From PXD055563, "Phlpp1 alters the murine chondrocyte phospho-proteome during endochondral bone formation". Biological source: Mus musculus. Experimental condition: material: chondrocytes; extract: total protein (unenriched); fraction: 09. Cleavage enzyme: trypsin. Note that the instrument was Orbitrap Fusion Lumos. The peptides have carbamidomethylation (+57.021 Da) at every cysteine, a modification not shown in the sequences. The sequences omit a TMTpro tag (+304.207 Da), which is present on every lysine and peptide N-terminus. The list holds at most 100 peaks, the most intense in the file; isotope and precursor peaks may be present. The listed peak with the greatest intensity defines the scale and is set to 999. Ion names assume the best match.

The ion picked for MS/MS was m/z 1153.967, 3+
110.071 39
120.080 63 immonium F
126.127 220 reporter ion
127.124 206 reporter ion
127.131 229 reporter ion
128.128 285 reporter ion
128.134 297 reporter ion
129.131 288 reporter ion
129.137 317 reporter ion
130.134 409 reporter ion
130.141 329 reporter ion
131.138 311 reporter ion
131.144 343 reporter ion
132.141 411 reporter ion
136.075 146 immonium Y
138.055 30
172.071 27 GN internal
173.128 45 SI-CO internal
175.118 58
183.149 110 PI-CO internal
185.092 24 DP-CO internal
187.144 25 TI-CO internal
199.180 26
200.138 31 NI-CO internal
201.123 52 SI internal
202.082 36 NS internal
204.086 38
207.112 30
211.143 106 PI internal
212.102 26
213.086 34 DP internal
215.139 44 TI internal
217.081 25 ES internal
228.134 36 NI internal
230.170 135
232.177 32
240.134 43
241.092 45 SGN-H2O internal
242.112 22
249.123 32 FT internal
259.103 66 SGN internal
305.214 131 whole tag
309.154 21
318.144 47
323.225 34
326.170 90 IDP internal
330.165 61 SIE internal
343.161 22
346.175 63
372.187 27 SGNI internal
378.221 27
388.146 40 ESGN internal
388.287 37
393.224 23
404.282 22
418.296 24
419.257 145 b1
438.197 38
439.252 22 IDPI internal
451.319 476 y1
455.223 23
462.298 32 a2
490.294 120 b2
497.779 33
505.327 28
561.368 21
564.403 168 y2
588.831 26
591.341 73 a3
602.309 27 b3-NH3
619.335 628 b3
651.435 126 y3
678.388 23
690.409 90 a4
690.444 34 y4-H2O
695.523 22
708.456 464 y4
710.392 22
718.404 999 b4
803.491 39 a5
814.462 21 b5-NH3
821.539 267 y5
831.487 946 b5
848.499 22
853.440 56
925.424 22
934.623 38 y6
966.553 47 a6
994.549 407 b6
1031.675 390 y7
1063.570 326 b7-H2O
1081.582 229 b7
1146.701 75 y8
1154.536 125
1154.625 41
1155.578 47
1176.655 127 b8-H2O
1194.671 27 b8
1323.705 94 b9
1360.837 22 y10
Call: NAEVLYSIESGNIGNSFTIDPILGSIK (prob. 99%)
Matched intensity: 89%
Backbone bonds with an ion: 18 of 26
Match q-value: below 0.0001
Precursor neutral mass: 3458.879 Da
Order not fixed by the main ion series: S10-F17, T18-I19